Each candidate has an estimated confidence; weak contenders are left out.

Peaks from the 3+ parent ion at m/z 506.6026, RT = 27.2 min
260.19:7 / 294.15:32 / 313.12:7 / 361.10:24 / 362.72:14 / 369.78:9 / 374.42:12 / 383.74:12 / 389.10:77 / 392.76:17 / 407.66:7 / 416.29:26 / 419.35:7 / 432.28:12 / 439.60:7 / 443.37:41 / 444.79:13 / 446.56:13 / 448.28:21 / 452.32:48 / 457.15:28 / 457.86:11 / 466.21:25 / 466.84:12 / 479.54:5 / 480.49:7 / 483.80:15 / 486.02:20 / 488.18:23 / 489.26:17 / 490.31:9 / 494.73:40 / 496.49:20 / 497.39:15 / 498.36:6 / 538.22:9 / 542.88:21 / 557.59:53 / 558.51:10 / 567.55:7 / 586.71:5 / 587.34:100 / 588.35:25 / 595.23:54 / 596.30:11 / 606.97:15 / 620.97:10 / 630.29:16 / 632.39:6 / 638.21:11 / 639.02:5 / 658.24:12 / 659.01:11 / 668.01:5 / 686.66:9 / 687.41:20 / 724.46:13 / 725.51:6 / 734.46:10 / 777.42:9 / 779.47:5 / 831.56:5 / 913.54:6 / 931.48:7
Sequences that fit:
  TTRVGDGPFPTELK | 0.99
Molecular formula: C67H108N18O22
Cleavages seen: 8 of 13
Organism: Bacillus subtilis
Interpreted peaks:
260.19:7 y2 / 294.15:32 y5^2 / 313.12:7 ? / 361.10:24 ? / 362.72:14 ? / 369.78:9 ? / 374.42:12 ? / 383.74:12 ? / 389.10:77 y3 / 392.76:17 b8^2 / 407.66:7 ? / 416.29:26 y7^2 / 419.35:7 ? / 432.28:12 ? / 439.60:7 ? / 443.37:41 ? / 444.79:13 y8^2 / 446.56:13 ? / 448.28:21 ? / 452.32:48 ? / 457.15:28 ? / 457.86:11 ? / 466.21:25 b9^2 / 466.84:12 ? / 479.54:5 ? / 480.49:7 ? / 483.80:15 ? / 486.02:20 ? / 488.18:23 ? / 489.26:17 ? / 490.31:9 ? / 494.73:40 ? / 496.49:20 ? / 497.39:15 ? / 498.36:6 ? / 538.22:9 ? / 542.88:21 ? / 557.59:53 ? / 558.51:10 ? / 567.55:7 ? / 586.71:5 ? / 587.34:100 y5 / 588.35:25 y5 isotope / 595.23:54 ? / 596.30:11 ? / 606.97:15 ? / 620.97:10 b12-18^2 / 630.29:16 b6 / 632.39:6 ? / 638.21:11 ? / 639.02:5 ? / 658.24:12 y12^2 / 659.01:11 ? / 668.01:5 ? / 686.66:9 b13^2 / 687.41:20 b7 / 724.46:13 ? / 725.51:6 ? / 734.46:10 y6 / 777.42:9 ? / 779.47:5 ? / 831.56:5 y7 / 913.54:6 ? / 931.48:7 b9

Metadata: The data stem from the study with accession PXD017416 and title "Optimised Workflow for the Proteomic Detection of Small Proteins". Sample from Bacillus subtilis subsp. subtilis str. 168. Conditions of this sample: strain: 168 trp+; material: cells (intracellular proteins); extract: Lys-C digest; method: LTQ Orbitrap Elite, CID. Which fragmentation method? CID. Low-resolution MS/MS; allow 0.5 m/z on fragment masses.